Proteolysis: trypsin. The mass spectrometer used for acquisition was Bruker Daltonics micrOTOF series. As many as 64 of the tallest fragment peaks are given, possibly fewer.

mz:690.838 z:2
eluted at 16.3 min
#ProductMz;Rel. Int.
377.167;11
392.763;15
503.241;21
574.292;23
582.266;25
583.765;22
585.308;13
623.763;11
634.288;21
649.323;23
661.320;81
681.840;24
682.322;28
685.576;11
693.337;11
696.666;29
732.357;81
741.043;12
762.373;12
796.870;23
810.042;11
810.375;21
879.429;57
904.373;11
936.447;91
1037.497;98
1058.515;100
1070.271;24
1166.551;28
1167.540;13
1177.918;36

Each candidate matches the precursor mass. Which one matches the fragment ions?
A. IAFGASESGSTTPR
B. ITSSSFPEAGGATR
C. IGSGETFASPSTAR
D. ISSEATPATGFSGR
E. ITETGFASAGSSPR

E

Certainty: almost certain
Annotation:
574.292,y_6
583.765,y_12++
634.288,y_13++
649.323,b_6
661.320,y_7
681.840,precursor-H2O++
682.322,precursor-NH3++
732.357,y_8
879.429,y_9
936.447,y_10
1037.497,y_11
1166.551,y_12